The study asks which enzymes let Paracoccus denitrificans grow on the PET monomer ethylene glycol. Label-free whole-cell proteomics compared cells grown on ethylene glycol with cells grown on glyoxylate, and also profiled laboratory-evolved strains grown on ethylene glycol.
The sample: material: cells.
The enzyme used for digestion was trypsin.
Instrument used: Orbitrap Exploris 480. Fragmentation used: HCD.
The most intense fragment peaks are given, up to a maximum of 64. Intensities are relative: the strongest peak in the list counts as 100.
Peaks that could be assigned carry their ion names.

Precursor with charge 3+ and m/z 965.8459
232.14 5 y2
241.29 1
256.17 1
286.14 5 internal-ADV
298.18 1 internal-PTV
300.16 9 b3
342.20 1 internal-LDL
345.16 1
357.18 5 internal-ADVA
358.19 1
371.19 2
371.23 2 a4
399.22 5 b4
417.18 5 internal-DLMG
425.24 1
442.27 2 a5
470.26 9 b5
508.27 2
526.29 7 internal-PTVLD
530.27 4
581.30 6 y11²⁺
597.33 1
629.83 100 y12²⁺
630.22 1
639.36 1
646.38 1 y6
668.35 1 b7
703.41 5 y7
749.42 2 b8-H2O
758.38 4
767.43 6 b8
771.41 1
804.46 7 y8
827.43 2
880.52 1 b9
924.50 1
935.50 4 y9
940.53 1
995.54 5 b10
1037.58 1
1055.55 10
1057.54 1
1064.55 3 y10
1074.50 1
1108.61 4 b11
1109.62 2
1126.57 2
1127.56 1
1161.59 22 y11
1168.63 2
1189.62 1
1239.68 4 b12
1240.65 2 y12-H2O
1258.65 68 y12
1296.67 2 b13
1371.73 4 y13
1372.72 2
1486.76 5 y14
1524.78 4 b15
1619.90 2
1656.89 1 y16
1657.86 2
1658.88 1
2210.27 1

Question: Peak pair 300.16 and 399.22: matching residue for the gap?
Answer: The interval measures 99.06 and matches valine (V), residue mass 99.07.

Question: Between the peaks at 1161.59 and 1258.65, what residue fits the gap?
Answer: Subtraction gives 97.06, which matches the residue mass of proline (P) (97.05).

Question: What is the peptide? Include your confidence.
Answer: LADVAPTVLDLMGLDLPPEMTGTSLIGR
Estimated probability: 0.99
Not ruled out: n/a

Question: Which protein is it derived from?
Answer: 2,3-bisphosphoglycerate-independent phosphoglycerate mutase (gpmI, A1B4Z9), residues 479 to 506.

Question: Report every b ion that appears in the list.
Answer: b3, b4, b5, b7, b8, b9, b10, b11, b12, b13 and b15.

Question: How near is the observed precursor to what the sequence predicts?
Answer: Theoretical m/z = 965.8450, thus error = +0.9 ppm.

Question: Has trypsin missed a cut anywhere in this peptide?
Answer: No, none.